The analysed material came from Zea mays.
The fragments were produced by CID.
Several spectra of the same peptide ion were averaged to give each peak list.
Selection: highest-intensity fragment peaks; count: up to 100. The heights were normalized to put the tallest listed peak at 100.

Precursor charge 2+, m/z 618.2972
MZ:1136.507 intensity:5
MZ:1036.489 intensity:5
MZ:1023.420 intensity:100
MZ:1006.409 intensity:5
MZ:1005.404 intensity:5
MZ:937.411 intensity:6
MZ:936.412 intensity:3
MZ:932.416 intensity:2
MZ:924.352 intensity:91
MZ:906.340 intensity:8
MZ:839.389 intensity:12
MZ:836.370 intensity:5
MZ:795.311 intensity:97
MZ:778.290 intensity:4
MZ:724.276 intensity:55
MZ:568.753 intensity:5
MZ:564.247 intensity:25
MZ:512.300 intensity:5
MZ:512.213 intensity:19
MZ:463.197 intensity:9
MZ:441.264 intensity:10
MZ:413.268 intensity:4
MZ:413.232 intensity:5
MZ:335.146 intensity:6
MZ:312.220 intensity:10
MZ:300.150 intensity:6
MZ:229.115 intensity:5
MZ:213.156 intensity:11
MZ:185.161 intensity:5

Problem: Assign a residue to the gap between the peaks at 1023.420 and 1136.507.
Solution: A difference of 113.087 is observed; it matches leucine or isoleucine (L/I), residue mass 113.084.

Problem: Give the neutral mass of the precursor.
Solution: 1234.580 Da, calculated as (m/z − 1.00728) × 2.

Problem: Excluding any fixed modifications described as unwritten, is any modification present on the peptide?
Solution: Yes. The peptide carries the following: carbamidomethylation on C6 and carbamidomethylation on C9.

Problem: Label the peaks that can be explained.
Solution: 185.16 is a2, 213.16 is b2, 229.12 is int(VE), 300.15 is int(VEA), 312.22 is b3, 335.15 is y2, 413.23 is int(IVEA), 413.27 is a4, 441.26 is b4, 463.20 is y3, 512.21 is y8^2, 512.30 is b5, 564.25 is y4, 568.75 is y9^2, 724.28 is y5, 778.29 is y6-17, 795.31 is y6, 906.34 is y7-18, 924.35 is y7, 1005.40 is y8-18, 1006.41 is y8-18 13C, 1023.42 is y8, 1136.51 is y9

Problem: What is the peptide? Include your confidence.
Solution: {"VIVEAC[Carbamidomethyl]TQC[Carbamidomethyl]R": "99%"}

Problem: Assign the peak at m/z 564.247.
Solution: m/z 564.247 is labelled y4, which refers to the last 4 residues (TQCR), charge 1+.

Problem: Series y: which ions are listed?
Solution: y2, y3, y4, y5, y6, y7, y8 and y9.

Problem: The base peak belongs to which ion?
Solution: The ion y8 gives the peak at m/z 1023.420; it corresponds to the last 8 residues (VEACTQCR), charge 1+.

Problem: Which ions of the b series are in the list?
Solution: b2, b3, b4 and b5.